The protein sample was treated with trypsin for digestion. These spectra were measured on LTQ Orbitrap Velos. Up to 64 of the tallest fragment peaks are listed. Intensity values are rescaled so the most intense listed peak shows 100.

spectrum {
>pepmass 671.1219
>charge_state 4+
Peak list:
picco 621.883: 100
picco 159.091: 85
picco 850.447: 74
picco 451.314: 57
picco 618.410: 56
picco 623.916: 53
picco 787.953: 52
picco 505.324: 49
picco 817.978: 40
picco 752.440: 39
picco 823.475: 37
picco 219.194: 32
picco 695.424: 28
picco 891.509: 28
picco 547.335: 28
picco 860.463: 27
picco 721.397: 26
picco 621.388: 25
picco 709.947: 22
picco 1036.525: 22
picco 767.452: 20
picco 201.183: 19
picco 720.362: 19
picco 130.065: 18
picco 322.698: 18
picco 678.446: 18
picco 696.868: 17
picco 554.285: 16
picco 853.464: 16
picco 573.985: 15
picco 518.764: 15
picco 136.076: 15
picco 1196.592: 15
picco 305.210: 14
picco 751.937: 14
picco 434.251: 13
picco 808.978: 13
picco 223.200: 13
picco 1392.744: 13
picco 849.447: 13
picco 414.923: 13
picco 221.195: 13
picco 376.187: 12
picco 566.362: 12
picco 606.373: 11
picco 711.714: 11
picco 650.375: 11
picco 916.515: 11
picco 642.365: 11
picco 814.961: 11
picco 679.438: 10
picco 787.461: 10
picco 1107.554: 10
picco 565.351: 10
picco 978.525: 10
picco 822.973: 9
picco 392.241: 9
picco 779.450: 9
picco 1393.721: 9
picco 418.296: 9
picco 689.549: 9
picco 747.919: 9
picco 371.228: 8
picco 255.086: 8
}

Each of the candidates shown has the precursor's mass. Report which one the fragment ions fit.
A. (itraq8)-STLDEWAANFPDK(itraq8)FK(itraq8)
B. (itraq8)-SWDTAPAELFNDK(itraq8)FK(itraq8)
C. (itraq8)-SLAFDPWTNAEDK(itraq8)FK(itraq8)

Final answer: A, (itraq8)-STLDEWAANFPDK(itraq8)FK(itraq8). Looking at matched b and y ions, we get 14 for A, 2 for B and 3 for C.

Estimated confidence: high, 98%
Ion assignments:
- y1, 451.31
- y5++, 621.88
- y5+++, 414.92
- y6++, 695.42
- y7++, 752.44
- y8++, 787.95
- y9++, 823.48
- y10++, 916.52
- b1, 392.24
- b3, 606.37
- b4, 721.40
- b5, 850.45
- b6, 1036.53
- b7, 1107.55
- y8-NH3++, 779.45
- y9-NH3++, 814.96
- Imm-W, 159.09
- tag ion, 305.21